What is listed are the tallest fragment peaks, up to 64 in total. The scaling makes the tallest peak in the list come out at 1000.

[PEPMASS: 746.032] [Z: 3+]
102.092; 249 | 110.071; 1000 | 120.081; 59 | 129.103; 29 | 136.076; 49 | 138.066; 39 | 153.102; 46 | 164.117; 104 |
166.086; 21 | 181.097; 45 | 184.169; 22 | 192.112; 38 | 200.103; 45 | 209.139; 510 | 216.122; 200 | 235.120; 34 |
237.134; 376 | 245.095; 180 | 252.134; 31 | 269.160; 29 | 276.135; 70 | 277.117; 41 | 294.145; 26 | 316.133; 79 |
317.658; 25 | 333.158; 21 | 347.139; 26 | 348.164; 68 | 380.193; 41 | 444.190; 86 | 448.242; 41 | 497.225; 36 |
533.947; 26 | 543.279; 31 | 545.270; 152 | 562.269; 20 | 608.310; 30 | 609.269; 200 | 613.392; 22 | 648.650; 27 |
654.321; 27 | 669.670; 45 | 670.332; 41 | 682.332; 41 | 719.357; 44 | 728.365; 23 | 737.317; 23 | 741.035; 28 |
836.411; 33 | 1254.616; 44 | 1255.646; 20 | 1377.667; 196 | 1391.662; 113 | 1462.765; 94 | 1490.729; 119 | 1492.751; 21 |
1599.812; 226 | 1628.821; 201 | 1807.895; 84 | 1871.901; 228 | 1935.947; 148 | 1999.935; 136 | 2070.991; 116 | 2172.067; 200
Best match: HVEELIDRSPSNLHPM[Oxidation]AQF - 85% / anything else - 15%
PTMs: oxidation on M16 | Elemental formula: C97H150N28O31S | Matched intensity: 62% | Bonds covered: 8 of 18 | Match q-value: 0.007 | Source protein: Citrate synthase (DASC09_048470, A0AAV5QSZ0) | Observed mass: 2235.074 Da | Order not shown by the fragments: H1-V2, E3-L5, I6-D7, R8-N12, L13-H14, P15-M16
Fragment assignments: 110.071 imm H; 120.081 imm F; 166.086 y1; 200.103 int AQ; 209.139 a2; 235.120 int HP; 237.134 b2; 245.095 int PM[Oxidation]; 276.135 y2-H2O; 277.117 y2-NH3; 294.145 y2; 316.133 int PM[Oxidation]A; 347.139 int M[Oxidation]AQ; 348.164 b3-H2O; 444.190 int PM[Oxidation]AQ; 545.270 y5-CH4SO; 608.310 b5; 609.269 y5; 682.332 y6-CH4SO; 836.411 b7; 1377.667 b12; 1807.895 b16-CH4SO; 1871.901 b16; 1935.947 y17-CH4SO; 1999.935 y17; 2070.991 b18

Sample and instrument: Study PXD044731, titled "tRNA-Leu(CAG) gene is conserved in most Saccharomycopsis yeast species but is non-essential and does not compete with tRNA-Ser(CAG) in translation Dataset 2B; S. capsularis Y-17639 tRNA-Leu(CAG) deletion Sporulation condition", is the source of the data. The analysed material came from Saccharomycopsis capsularis. Experimental condition: strain: NRRL Y-17639; genotype: tRNA-Leu(CAG) deletion; material: cells; treatment: sporulation condition; medium: YM agar; time: 24 days at 25 °C. Enzyme used for proteolysis: trypsin. Analysis was carried out on Q Exactive. Charge deconvolution was applied to those fragments whose charge was readable.